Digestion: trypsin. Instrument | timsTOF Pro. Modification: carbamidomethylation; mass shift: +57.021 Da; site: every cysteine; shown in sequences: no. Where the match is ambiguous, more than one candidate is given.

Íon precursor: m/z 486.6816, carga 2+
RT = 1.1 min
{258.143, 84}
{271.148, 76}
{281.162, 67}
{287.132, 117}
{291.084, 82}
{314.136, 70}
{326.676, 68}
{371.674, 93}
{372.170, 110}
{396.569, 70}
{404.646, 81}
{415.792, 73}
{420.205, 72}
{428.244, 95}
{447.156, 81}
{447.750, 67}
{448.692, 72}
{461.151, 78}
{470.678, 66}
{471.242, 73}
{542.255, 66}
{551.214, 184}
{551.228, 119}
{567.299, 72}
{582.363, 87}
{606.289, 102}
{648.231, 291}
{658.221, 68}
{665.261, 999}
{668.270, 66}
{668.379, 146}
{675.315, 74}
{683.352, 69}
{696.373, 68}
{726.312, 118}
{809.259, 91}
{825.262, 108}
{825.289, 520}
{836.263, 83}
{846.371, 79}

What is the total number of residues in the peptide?
Number of residues: 7.

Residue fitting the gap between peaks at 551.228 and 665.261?
Here the gap is 114.033, a match for asparagine (N) with its residue mass of 114.043.

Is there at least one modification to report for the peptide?
The answer is no.

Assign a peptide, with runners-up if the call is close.
FCNSCER
Match confidence: very likely

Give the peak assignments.
665.261 → y5
825.289 → y6
648.231 → y5-NH3
551.228 → y4
287.132 → y2-NH3
404.646 → y6-NH3++

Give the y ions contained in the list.
y4, y5 and y6.

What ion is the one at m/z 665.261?
What appears at m/z 665.261 is y5, namely the last 5 residues (NSCER), charge 1+.